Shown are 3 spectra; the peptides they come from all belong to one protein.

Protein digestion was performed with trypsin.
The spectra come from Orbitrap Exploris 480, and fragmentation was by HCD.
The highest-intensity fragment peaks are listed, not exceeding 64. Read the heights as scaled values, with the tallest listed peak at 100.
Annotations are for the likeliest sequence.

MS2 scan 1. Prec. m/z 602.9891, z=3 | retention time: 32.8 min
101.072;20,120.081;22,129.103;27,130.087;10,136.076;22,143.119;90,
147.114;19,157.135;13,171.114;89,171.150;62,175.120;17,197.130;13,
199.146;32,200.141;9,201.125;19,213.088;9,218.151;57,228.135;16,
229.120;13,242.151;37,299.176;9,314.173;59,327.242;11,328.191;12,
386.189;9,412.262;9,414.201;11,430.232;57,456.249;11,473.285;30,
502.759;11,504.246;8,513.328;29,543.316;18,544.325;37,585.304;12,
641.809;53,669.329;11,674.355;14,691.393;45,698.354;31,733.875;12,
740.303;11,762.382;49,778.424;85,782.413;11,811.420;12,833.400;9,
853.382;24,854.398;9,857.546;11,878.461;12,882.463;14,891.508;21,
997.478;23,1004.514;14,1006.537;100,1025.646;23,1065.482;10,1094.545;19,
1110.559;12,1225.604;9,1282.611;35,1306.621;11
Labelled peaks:
* 147.114 = y1 +K
* 218.151 = y2 +A
* 430.232 = y4 +PD
* 543.316 = y5 +L
* 674.355 = y6 +M
* 811.420 = y7 +H
* 882.463 = y8 +A
* 997.478 = y9 +D
* 1110.559 = y10 +I
* 1225.604 = y11 +D
* 1282.611 = y12 +G
* 641.809 = y12++
* 698.354 = y13++ +I
* 733.875 = y14++ +A
* 762.382 = y15++ +G
* 171.114 = b2 +AV
* 412.262 = b5 +IGA
* 129.103 = y1-H2O
* 130.087 = y1-NH3
* 200.141 = y2-H2O
* 201.125 = y2-NH3
* 143.119 = a2
* 242.151 = internal IGA
* 299.176 = internal GAIG
Putative IDs:
* AVIGAIGDIDAHMLPDAK (99%)
Further peaks fit a co-eluting peptide: VVDLSFAGGLAR/2 at m/z 602.84, with y1 175.120, b2 199.146, b3 314.173, y5 473.285, y6 544.325, y7 691.393, y8 778.424, y9 891.508, y10 1006.537

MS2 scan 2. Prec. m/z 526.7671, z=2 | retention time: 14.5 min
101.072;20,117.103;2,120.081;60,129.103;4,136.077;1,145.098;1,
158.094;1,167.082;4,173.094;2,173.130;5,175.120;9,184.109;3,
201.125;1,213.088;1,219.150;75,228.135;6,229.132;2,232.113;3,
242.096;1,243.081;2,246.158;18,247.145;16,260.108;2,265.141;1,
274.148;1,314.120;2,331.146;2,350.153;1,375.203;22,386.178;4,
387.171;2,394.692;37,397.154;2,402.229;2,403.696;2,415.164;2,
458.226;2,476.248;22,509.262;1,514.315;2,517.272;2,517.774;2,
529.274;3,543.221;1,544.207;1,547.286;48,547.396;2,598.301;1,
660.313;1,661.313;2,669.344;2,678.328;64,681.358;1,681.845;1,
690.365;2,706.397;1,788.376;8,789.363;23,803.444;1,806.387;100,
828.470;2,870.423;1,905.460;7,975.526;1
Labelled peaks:
* 175.120 = y1 +R
* 246.158 = y2 +A
* 476.248 = y4 +TE
* 547.286 = y5 +A
* 274.148 = y5++
* 806.387 = y7 +QM
* 403.696 = y7++
* 905.460 = y8 +V
* 247.145 = b2 +FV
* 375.203 = b3 +Q
* 678.328 = b6 +MAT
* 158.094 = y1-NH3
* 529.274 = y5-H2O
* 265.141 = y5-H2O++
* 788.376 = y7-H2O
* 394.692 = y7-H2O++
* 229.132 = b2-H2O
* 789.363 = b7-H2O
* 219.150 = a2
* 145.098 = internal AT-CO
* 173.094 = internal AT
* 228.135 = internal VQ
* 232.113 = internal QM-CO
* 260.108 = internal QM
* 331.146 = internal QMA
* 101.072 = Imm-Q
* 120.081 = Imm-F
Putative IDs:
* FVQMATEAR (99%)

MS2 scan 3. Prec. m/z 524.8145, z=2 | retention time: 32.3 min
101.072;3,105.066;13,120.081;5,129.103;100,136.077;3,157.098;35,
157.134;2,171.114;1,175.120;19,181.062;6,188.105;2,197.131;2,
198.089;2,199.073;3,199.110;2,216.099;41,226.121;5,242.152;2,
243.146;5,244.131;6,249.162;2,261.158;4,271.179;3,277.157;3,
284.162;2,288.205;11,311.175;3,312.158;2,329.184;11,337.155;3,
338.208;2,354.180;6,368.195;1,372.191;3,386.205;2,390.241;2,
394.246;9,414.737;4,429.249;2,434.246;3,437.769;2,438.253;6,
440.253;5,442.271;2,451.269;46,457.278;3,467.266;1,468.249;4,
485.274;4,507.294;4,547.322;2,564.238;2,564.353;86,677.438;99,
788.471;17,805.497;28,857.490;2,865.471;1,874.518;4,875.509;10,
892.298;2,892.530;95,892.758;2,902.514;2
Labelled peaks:
* 175.120 = y1 +R
* 288.205 = y2 +L
* 451.269 = y3 +Y
* 564.353 = y4 +L
* 677.438 = y5 +L
* 805.497 = y6 +Q
* 892.530 = y7 +S
* 157.098 = b2 +GV
* 244.131 = b3 +S
* 372.191 = b4 +Q
* 485.274 = b5 +L
* 271.179 = y2-NH3
* 434.246 = y3-NH3
* 547.322 = y4-NH3
* 788.471 = y6-NH3
* 875.509 = y7-NH3
* 438.253 = y7-NH3++
* 226.121 = b3-H2O
* 354.180 = b4-H2O
* 467.266 = b5-H2O
* 468.249 = b5-NH3
* 129.103 = a2
* 457.278 = a5
* 188.105 = internal SQ-CO
* 198.089 = internal SQ-H2O
* 216.099 = internal SQ
* 242.152 = internal QL
* 249.162 = internal LY-CO
* 277.157 = internal LY
* 311.175 = internal SQL-H2O
* 329.184 = internal SQL
* 390.241 = internal LLY
* 442.271 = internal SQLL
* 101.072 = Imm-Q
* 136.077 = Imm-Y
Putative IDs:
* GVSQLLYLR (99%)

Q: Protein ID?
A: Peptidase M16 (C3Y92_01585, A0A4P6HFW0, Solidesulfovibrio carbinolicus).

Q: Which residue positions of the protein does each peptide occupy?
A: FVQMATEAR (654-662), GVSQLLYLR (697-705), AVIGAIGDIDAHMLPDAK (880-897).

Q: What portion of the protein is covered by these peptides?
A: They cover 4% of the protein, 36 of its 970 residues.